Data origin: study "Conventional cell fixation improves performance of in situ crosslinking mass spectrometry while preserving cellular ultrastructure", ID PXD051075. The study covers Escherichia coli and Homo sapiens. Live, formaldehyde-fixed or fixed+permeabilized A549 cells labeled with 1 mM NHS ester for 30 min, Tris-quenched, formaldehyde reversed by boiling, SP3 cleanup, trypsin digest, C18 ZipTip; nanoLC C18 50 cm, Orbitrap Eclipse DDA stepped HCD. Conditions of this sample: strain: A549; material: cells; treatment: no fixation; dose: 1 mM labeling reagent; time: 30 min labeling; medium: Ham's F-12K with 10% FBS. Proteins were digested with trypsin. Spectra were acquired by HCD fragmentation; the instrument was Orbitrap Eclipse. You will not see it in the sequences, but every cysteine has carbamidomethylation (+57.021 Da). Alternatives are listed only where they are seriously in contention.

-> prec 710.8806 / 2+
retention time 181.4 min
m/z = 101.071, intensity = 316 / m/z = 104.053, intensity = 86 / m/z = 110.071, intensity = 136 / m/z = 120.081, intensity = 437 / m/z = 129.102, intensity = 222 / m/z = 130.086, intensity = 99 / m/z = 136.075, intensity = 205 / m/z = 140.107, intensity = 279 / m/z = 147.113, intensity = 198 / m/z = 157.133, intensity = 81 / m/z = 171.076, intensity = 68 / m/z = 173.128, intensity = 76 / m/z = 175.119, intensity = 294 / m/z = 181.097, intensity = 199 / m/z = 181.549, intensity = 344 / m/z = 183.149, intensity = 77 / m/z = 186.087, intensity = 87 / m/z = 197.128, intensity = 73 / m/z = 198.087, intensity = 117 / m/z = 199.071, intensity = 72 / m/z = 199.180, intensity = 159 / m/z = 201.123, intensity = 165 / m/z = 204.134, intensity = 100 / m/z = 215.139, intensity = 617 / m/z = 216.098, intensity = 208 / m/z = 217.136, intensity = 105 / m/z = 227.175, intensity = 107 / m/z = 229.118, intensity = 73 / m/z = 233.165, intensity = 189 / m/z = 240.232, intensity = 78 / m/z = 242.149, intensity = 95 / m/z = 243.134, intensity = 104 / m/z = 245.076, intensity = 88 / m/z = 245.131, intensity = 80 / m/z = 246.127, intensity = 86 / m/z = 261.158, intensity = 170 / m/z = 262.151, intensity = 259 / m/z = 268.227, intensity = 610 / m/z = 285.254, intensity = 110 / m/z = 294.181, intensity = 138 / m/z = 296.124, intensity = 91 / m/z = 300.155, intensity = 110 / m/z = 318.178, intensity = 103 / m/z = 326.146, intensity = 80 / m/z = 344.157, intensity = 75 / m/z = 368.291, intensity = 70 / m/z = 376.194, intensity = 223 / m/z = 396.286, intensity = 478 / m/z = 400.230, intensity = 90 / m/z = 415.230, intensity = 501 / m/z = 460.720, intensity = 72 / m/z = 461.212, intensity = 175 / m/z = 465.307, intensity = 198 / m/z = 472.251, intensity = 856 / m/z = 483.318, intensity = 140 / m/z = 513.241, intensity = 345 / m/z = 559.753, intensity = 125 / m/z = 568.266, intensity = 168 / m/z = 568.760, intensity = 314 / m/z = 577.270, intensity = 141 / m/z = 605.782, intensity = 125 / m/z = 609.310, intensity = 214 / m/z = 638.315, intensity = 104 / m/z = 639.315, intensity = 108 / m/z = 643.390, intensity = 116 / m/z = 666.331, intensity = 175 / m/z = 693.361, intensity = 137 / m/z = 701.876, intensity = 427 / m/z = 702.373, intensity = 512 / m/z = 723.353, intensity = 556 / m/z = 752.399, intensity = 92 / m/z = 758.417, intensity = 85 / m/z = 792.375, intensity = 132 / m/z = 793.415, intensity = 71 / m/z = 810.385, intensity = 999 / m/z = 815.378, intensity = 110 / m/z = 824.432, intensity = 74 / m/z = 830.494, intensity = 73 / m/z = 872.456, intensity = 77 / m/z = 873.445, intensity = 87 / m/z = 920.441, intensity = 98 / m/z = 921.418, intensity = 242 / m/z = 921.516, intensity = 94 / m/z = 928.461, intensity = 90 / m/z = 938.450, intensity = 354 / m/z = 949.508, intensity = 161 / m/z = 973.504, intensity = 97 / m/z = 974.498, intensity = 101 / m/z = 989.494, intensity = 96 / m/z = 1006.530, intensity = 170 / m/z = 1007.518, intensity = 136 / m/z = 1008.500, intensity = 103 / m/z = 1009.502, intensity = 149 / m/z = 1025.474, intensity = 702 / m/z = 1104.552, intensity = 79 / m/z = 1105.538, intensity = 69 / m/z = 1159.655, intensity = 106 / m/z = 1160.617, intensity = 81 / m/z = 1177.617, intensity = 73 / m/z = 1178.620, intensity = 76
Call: (+210.20)-GQSQSGGHGPGGGK [85%]
Modifications: myristoylation on the N-terminus | Elemental formula: C61H101N19O20 | Protein: 26S proteasome regulatory subunit 4 (PSMC1, P62191) | Protein positions: 2-15 | Measured neutral mass: 1419.747 Da
Peak identities: y10 at 810.385; y6 at 472.251; y12 at 1025.474; b1 at 268.227; y9 at 723.353; precursor-NH3²⁺ at 702.373; y5 at 415.230; b2 at 396.286; precursor-H2O²⁺ at 701.876; y11 at 938.450; y12²⁺ at 513.241; immonium Q at 101.071; y13-NH3²⁺ at 568.760; y11-NH3 at 921.418; y1-H2O at 129.102; y7 at 609.310; internal QS at 216.098; y1 at 147.113; b3-H2O at 465.307; y8 at 666.331; y11-NH3²⁺ at 461.212; b9 at 1006.530; y3 at 261.158; y13-H2O²⁺ at 568.266; b8 at 949.508; y13²⁺ at 577.270; b3 at 483.318; immonium H at 110.071; y10-H2O at 792.375; internal QS-H2O at 198.087; y4 at 318.178; y2 at 204.134; y1-NH3 at 130.086; y11-H2O at 920.441; a8 at 921.516; internal QSQ-H2O at 326.146; a1 at 240.232; internal QSQ at 344.157; y11-H2O²⁺ at 460.720; a2 at 368.291